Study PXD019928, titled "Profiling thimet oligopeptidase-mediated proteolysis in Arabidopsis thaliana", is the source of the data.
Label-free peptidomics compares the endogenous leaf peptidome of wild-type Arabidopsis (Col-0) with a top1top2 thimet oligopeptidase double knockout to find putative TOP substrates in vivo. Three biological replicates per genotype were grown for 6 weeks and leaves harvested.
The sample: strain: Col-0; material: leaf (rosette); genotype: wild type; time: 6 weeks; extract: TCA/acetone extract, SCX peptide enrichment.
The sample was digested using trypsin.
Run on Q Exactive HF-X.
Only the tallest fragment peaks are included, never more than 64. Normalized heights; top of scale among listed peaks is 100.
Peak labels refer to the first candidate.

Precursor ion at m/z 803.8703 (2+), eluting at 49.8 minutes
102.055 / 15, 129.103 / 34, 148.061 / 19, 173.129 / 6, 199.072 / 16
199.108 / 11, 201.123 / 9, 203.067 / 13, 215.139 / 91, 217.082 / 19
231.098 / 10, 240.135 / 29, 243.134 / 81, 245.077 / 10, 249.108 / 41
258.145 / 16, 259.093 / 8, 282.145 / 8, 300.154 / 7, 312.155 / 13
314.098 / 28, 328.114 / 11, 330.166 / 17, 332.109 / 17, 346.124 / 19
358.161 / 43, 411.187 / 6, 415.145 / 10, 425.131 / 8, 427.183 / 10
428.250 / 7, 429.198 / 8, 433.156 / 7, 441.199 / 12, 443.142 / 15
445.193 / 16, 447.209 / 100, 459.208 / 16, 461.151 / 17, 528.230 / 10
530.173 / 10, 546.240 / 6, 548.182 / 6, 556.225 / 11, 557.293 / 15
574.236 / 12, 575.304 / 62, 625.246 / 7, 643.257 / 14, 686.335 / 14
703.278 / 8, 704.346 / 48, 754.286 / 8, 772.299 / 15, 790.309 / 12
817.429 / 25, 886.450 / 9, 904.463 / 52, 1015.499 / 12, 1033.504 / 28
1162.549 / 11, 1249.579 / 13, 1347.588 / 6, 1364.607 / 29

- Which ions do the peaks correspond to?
  148.061 = y1 +E, 249.108 = y2 +T, 447.209 = y4 +PT, 575.304 = y5 +K, 704.346 = y6 +E, 817.429 = y7 +I, 904.463 = y8 +S, 1033.504 = y9 +E, 1162.549 = y10 +E, 1249.579 = y11 +S, 1364.607 = y12 +D, 243.134 = b2 +LQ(+0.98), 358.161 = b3 +D, 445.193 = b4 +S, 574.236 = b5 +E, 703.278 = b6 +E, 790.309 = b7 +S, 231.098 = y2-H2O, 429.198 = y4-H2O, 557.293 = y5-H2O, 686.335 = y6-H2O, 886.450 = y8-H2O, 1015.499 = y9-H2O, 1347.588 = y12-NH3, 427.183 = b4-H2O, 556.225 = b5-H2O, 772.299 = b7-H2O, 215.139 = a2, 330.166 = a3, 546.240 = a5, 173.129 = int SI-CO, 199.072 = int SE-H2O, 199.108 = int PT, 201.123 = int SI, 203.067 = int DS, 217.082 = int SE, 240.135 = int EK-H2O, 245.077 = int Q(+0.98)D, 258.145 = int EK, 259.093 = int EE, 282.145 = int PTT-H2O, 300.154 = int PTT, 314.098 = int Q(+0.98)DS-H2O, 328.114 = int SEE-H2O, 332.109 = int Q(+0.98)DS, 346.124 = int SEE, 428.250 = int KPTT, 433.156 = int SEES, 459.208 = int EESI, 461.151 = int Q(+0.98)DSE, 102.055 = immonium E

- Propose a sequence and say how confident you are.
    LQ(+0.98)DSEESIEKPTTE, 0.98

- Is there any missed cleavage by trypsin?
  No missed cleavages.

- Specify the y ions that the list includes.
  y1, y2, y4, y5, y6, y7, y8, y9, y10, y11 and y12.

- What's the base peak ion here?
  m/z 447.209 is labelled y4, which refers to the last 4 residues (PTTE), charge 1+.

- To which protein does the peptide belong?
  (thale cress) hypothetical protein (AT9943_LOCUS7317, A0A7G2EBX1), residues 827 to 840 (not unique: other genes encoding it, 2).